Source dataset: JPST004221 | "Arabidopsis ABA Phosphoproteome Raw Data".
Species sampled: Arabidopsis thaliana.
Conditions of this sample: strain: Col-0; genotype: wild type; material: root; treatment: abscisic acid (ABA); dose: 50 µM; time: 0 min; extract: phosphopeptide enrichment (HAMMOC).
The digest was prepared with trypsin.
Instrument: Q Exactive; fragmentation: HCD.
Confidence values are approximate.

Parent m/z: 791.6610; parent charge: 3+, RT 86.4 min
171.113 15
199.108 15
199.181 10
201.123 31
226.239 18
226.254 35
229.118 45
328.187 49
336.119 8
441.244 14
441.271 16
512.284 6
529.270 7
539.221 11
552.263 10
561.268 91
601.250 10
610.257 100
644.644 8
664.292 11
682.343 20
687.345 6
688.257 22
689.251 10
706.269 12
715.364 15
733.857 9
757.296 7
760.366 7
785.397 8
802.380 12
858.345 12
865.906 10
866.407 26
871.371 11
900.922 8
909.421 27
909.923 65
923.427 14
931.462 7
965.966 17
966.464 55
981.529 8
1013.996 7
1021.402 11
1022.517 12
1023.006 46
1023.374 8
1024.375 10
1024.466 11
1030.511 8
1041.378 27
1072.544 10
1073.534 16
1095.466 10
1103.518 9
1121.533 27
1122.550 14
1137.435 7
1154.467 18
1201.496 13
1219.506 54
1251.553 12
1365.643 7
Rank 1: EAEDNFYDGIPTYTM[Oxidation]APS[Phospho]QK [fairly high]
Precursor error: +2.4 ppm | Bond coverage: 8 of 19 | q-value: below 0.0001 | Order not fixed by the main ion series: E1-F6, Y7-G9, P11-T12, P17-K20
Ions assigned:
171.113 15 ?
199.108 15 ?
199.181 10 ?
201.123 31 ?
226.239 18 ?
226.254 35 ?
229.118 45 ?
328.187 49 ?
336.119 8 int. YDG
441.244 14 y4-98
441.271 16 ?
512.284 6 y5-98
529.270 7 ?
539.221 11 y4
552.263 10 ?
561.268 91 y10-98^2
601.250 10 y10-18^2
610.257 100 y5
644.644 8 ?
664.292 11 ?
682.343 20 ?
687.345 6 ?
688.257 22 b6-18
689.251 10 ?
706.269 12 b6
715.364 15 ?
733.857 9 ?
757.296 7 y6
760.366 7 y7-98
785.397 8 ?
802.380 12 ?
858.345 12 y7
865.906 10 ?
866.407 26 ?
871.371 11 ?
900.922 8 ?
909.421 27 ?
909.923 65 ?
923.427 14 y8-98
931.462 7 ?
965.966 17 ?
966.464 55 ?
981.529 8 ?
1013.996 7 ?
1021.402 11 y8
1022.517 12 ?
1023.006 46 ?
1023.374 8 b9-18
1024.375 10 b9-18 13C
1024.466 11 y9-98
1030.511 8 ?
1041.378 27 b9
1072.544 10 ?
1073.534 16 ?
1095.466 10 ?
1103.518 9 ?
1121.533 27 y10-98
1122.550 14 ?
1137.435 7 b10-17
1154.467 18 b10
1201.496 13 y10-18
1219.506 54 y10
1251.553 12 ?
1365.643 7 ?
Probably co-isolated: DLVLLSGAHTIGVSHC[Carbamidomethyl]SSFTNR, 3+, precursor 791.07. Ions: 229.118 -> b2; 328.187 -> b3; 441.271 -> b4; 871.371 -> y7; 1095.466 -> y9; 1251.553 -> y11